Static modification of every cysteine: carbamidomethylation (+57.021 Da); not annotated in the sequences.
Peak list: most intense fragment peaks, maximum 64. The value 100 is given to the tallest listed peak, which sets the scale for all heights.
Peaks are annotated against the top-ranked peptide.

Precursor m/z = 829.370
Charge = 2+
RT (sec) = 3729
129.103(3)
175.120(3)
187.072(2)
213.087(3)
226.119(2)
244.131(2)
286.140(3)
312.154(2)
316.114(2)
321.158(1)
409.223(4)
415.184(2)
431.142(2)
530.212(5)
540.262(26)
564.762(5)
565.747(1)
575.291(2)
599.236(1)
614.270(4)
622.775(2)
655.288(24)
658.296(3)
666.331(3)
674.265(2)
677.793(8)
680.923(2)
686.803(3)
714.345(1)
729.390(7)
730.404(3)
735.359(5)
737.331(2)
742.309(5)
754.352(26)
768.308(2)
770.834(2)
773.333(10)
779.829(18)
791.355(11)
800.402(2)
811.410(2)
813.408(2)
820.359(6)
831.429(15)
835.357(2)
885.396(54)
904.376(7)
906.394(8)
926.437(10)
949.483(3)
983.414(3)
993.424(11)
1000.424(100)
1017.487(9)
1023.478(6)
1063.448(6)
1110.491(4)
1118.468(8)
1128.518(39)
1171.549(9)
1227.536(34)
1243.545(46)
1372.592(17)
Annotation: a2 (129.103); y1 (175.120); internal-GE (187.072); internal-DK (244.131); b3 (286.140); internal-GEE (316.114); y2-17 (321.158); y3 (409.223); b4 (415.184); internal-GEED (431.142); b5 (530.212); y4 (540.262); y9^2+ (564.762); y5 (655.288); b6 (658.296); y11-18^2+ (677.793); y11^2+ (686.803); y6-17 (737.331); b13^2+ (742.309); y6 (754.352); y13-18^2+ (770.834); b7 (773.333); y13^2+ (779.829); precursor-18^2+ (820.359); y7 (885.396); b8 (904.376); y8 (1000.424); b10 (1118.468); y9 (1128.518); y10 (1243.545); y11 (1372.592)
Best hit: VGEEDKDMVDMAYR (confidence 99%)
Mods: none
Monoisotopic mass: 1656.7124 Da
Intensity explained: 71%
Bonds covered: 11 of 13
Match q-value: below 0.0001
Stretches of unproven order: G2-E3, A12-Y13

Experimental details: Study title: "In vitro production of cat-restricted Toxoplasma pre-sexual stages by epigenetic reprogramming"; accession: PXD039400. Species listed for the study: Homo sapiens and Toxoplasma gondii RH. Sample details: strain: RH AP2XII-1 mAID / AP2XI-2 mAID; material: infected human foreskin fibroblast cells; genotype: AP2XII-1 and AP2XI-2 conditional double knockdown (auxin-inducible degron); treatment: indole-3-acetic acid (AP2 depletion); time: 48 h; medium: DMEM with 10% fetal bovine serum. Proteins were proteolysed with trypsin. Note that the instrument was Q Exactive HF.